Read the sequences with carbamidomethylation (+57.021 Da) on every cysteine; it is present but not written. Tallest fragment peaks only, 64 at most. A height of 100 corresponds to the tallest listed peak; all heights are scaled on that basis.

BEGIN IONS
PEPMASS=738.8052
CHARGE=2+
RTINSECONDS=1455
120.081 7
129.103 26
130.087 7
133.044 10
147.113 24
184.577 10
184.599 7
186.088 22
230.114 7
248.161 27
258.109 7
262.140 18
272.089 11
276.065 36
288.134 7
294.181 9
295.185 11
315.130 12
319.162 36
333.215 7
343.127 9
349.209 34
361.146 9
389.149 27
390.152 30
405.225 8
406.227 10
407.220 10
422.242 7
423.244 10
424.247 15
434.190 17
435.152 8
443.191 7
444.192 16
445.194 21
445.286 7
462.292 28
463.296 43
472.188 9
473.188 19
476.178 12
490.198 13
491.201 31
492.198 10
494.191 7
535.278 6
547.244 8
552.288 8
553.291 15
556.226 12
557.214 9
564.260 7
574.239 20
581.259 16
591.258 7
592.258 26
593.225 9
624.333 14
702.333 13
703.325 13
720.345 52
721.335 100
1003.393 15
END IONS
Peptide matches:
1. DSSALNCHTNDDK (highly likely, 90%)
Calculated mass: 1475.5947 Da; Backbone bonds with an ion: 4 of 12; Observed mass: 1475.596 Da; Residues whose order the peaks leave open: D1-L5, N6-H8, T9-D11
Ion assignments:
- y1-H2O, 129.10
- y1-NH3, 130.09
- immonium C(cam), 133.04
- y1, 147.11
- y2, 262.14
- b3-H2O, 272.09
- b4-H2O, 343.13
- y5, 592.26
- y8, 1003.39

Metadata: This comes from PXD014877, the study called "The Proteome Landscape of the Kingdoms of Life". A survey of the proteomes of about 100 taxonomically diverse organisms from all kingdoms of life (bacteria, archaea, protists, fungi, plants, animals), measured with one standardized workflow using a microstructured chromatography column. Eukaryotic digests were split into 8 high-pH reversed-phase fractions, while prokaryotes were measured as single runs. The data are used to compare proteome composition across species and to train peptide property prediction. Conditions of this sample: organism: Gallus gallus; fraction: high-pH fraction 7. Proteins were cut into peptides with trypsin. Instrument and fragmentation method: Q Exactive, HCD.